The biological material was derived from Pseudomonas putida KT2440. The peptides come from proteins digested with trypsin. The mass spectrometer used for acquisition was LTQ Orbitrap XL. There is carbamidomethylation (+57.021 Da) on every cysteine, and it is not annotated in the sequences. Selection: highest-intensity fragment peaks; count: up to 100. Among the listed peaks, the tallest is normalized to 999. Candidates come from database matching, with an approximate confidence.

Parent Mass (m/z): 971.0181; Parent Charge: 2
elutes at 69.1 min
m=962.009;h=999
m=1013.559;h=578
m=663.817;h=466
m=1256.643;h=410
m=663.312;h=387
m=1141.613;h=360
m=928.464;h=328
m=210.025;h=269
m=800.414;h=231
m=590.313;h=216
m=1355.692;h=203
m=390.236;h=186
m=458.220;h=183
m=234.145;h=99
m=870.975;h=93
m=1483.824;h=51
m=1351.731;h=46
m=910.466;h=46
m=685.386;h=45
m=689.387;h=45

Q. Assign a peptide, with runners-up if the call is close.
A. EAKEKVDGAPQVVAEGVSK
P(correct): 99%

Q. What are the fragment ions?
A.
- 234.145: y2
- 390.236: y4
- 458.220: b4
- 590.313: y6
- 685.386: b6
- 689.387: y7
- 800.414: b7
- 870.975: y17++
- 910.466: b9-H2O
- 928.464: b9
- 962.009: precursor-H2O++
- 1013.559: y10
- 1141.613: y12
- 1256.643: y13
- 1351.731: b13
- 1355.692: y14
- 1483.824: y15

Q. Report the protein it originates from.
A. Large ribosomal subunit protein bL12 (rplL, P0A157), residues 83 to 101.

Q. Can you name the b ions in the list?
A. b4, b6, b7, b9 and b13.

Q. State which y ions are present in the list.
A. y2, y4, y6, y7, y10, y12, y13, y14, y15 and y17.

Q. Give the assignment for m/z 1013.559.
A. m/z 1013.559 is labelled y10, which refers to the last 10 residues (PQVVAEGVSK), charge 1+.